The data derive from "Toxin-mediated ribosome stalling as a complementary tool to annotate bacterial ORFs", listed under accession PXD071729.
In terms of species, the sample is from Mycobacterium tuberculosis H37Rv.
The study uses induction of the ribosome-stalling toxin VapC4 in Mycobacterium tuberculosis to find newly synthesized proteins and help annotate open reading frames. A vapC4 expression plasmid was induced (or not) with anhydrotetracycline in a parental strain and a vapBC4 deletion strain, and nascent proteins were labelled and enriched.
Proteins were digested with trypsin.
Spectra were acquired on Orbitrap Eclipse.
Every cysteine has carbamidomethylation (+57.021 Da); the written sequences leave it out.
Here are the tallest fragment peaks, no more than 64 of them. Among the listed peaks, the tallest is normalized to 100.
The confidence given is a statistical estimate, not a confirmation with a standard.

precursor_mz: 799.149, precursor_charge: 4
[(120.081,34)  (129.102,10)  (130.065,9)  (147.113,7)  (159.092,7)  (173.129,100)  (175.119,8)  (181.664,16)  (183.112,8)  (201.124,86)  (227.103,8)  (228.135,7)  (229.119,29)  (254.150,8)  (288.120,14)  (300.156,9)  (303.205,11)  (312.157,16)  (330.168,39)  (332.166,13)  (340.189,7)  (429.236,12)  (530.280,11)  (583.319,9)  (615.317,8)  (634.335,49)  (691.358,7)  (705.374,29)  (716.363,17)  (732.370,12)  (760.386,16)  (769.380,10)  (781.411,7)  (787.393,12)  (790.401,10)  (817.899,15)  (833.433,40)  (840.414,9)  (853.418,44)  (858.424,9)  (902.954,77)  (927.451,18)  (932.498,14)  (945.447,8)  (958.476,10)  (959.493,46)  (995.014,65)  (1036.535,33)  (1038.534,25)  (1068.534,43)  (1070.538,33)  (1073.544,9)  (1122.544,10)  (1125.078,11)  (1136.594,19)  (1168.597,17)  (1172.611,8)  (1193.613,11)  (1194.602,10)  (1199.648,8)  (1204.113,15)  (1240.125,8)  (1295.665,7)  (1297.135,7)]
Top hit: TVEVTADAASIM[+15.9949]AIVADIERYPEWNEGVK
Conf.: confident, 99%
PTMs: oxidation on M12
Calculated monoisotopic mass: 3192.5649 Da
Explained intensity: 65%
Protein match: Conserved protein TB18.5 (TB18.5, L7N657)
Position in protein: 22-50
Species: Mycobacterium tuberculosis
Neutral mass: 3192.567 Da
Stretches of unproven order: T1-V2, D7-A8, I18-Y21, P22-E23, W24-E26, G27-V28
Peak labels: 147.113 y1+; 303.205 y3+; 732.370 y6+; 958.476 y8+; 760.386 y12++; 817.899 y13++; 853.418 y14++; 902.954 y15++; 959.493 y16++; 995.014 y17++; 1068.534 y18++; 1125.078 y19++; 1168.597 y20++; 1204.113 y21++; 1297.135 y23++; 201.124 b2+; 330.168 b3+; 429.236 b4+; 530.280 b5+; 787.393 b8+; 858.424 b9+; 945.447 b10+; 129.102 y1-H2O+; 1036.535 y18-CH4SO++; 183.112 b2-H2O+; 312.157 b3-H2O+; 583.319 b6-H2O+; 769.380 b8-H2O+; 840.414 b9-H2O+; 927.451 b10-H2O+; 173.129 a2+; 227.103 int. PE; 288.120 int. TAD; 332.166 int. IM[+15.9949]A; 159.092 imm W
Probably co-isolated: DLAPELAGFWTGGFVQAPFNTR (3+), giving 175.119 y1+; 229.119 b2+; 300.156 b3+; 634.335 y5+; 705.374 y6+; 833.433 y7+; 932.498 y8+; 1136.594 y10+; 1193.613 y11+